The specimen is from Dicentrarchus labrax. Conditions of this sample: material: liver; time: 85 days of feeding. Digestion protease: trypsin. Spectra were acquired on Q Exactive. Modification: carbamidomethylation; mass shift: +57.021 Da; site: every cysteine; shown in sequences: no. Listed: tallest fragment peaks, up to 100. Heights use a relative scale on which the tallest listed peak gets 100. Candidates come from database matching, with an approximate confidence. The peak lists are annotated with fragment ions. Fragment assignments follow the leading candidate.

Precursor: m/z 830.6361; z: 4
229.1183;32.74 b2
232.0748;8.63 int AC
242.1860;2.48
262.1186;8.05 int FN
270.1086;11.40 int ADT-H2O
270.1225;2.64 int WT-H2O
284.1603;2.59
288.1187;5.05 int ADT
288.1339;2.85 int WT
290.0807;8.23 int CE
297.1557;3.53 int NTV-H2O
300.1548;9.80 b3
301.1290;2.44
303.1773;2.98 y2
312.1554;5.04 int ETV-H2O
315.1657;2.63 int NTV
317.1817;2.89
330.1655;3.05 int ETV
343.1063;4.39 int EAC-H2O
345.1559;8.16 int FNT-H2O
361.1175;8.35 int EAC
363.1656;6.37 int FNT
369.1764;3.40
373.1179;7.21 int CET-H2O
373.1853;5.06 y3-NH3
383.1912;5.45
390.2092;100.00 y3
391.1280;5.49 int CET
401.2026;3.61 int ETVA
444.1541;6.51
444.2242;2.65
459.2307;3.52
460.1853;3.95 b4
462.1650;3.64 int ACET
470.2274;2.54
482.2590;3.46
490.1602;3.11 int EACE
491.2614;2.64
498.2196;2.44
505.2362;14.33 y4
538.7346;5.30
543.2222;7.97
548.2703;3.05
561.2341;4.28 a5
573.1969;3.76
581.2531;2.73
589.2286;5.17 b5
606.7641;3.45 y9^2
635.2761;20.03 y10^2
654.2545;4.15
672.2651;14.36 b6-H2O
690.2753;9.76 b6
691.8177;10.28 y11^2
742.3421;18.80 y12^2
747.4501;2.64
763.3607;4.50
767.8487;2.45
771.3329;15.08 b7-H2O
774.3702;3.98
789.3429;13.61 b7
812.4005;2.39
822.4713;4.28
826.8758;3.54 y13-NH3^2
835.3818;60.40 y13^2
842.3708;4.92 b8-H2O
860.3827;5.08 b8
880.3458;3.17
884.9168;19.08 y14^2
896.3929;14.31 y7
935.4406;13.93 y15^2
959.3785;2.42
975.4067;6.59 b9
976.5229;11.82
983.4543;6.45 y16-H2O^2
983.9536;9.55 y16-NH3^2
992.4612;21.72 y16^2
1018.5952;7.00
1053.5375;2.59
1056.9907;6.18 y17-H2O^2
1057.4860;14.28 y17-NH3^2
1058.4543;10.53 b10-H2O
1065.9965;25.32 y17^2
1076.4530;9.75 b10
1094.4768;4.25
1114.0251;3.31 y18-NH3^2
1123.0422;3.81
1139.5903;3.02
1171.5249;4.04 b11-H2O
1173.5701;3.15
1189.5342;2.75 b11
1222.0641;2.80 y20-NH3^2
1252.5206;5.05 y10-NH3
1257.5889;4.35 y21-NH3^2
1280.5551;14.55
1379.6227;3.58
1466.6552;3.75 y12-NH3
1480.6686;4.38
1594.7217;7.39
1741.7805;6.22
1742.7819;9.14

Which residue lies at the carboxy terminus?
Residue: arginine (R).

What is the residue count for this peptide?
It has 28 residues.

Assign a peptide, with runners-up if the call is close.
* VEACETVADTLFNTVWTLGCRPYMN(deam)SQR	very high